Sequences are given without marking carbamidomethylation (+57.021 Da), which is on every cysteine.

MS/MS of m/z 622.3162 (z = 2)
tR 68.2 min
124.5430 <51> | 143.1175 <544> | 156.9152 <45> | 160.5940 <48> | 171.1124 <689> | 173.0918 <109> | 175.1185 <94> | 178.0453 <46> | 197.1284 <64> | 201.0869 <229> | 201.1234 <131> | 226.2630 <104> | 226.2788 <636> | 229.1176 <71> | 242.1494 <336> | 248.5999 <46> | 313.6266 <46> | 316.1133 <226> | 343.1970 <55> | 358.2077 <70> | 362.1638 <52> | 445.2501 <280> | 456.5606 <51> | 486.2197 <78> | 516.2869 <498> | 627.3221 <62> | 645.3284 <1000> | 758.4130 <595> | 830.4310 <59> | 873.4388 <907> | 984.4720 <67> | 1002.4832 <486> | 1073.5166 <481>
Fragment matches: 175.12 = y1+ +R; 445.25 = y4+ +GNV; 516.29 = y5+ +A; 645.33 = y6+ +E; 758.41 = y7+ +I; 873.44 = y8+ +D; 1002.48 = y9+ +E; 1073.52 = y10+ +A; 171.11 = b2+ +GL; 242.15 = b3+ +A; 486.22 = b5+ +ED; 627.32 = y6-H2O+; 984.47 = y9-H2O+; 143.12 = a2+; 173.09 = int AE-CO; 201.09 = int AE; 201.12 = int DI-CO; 229.12 = int DI; 316.11 = int AED
Candidates, best first:
  GLAEDIEAGNVR, very strong
Modified residues: none
Formula: C51H86N16O20
Monoisotopic mass: 1242.6204 Da
Matched intensity: 83%
Backbone bonds with an ion: 8 of 11
Protein: Elongation factor Tu, chloroplastic (CHLRE_17g737250v5, A8JCA8)
Measured neutral mass: 1242.618 Da

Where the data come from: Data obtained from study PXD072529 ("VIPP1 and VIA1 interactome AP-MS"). Species listed for the study: Synechocystis sp. PCC 6803 and Chlamydomonas reinhardtii. Experimental condition: extract: co-immunoprecipitation eluate, in-gel trypsin digest. Digestion was done with trypsin. MS2 fragmentation method: HCD.